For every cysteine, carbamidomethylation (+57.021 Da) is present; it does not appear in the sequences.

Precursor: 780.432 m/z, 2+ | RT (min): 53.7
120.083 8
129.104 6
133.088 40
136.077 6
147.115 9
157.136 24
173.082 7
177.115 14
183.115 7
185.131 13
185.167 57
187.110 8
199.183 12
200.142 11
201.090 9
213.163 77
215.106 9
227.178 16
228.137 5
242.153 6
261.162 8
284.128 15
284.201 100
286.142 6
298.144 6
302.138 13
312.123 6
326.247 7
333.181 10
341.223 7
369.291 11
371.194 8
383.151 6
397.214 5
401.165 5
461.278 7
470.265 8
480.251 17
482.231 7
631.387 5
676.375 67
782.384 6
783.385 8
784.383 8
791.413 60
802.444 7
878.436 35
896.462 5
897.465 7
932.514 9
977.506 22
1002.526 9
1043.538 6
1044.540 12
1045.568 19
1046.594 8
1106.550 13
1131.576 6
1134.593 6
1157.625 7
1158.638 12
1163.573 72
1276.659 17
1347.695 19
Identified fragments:
m/z 147.115: y1 +K
m/z 333.181: y3 +GE
m/z 480.251: y4 +F
m/z 676.375: y6 +PV
m/z 878.436: y8 +SD
m/z 977.506: y9 +V
m/z 1106.550: y10 +E
m/z 1163.573: y11 +G
m/z 1276.659: y12 +I
m/z 1347.695: y13 +A
m/z 213.163: b2 +VI
m/z 284.201: b3 +A
m/z 129.104: y1-H2O
m/z 185.167: a2
m/z 157.136: int. IA-CO
m/z 185.131: int. IA
m/z 187.110: int. VS
m/z 242.153: int. AIG
m/z 284.128: int. VSD-H2O
m/z 286.142: int. GEV
m/z 302.138: int. VSD
m/z 120.083: F immonium
Proposed peptides:
#1 VIAIGEVSDPVFGEK [99%]
Molecular formula: C71H114N16O23 | Matched intensity: 59% | Cleavages seen: 10 of 14 | Taxon: Carnobacterium maltaromaticum | Precursor neutral mass: 1558.849 Da | Residues the ladder does not order: V1-I2, S8-D9, P10-V11, G13-E14

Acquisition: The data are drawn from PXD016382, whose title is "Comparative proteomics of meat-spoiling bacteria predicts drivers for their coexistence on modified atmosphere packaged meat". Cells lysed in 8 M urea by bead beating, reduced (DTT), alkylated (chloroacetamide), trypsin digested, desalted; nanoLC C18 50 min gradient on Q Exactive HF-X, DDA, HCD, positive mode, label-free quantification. Sample details: material: bacterial cells; medium: meat simulation medium; time: exponential growth phase. Digestion enzyme: trypsin. Fragment spectra were generated by HCD and measured on Q Exactive HF-X.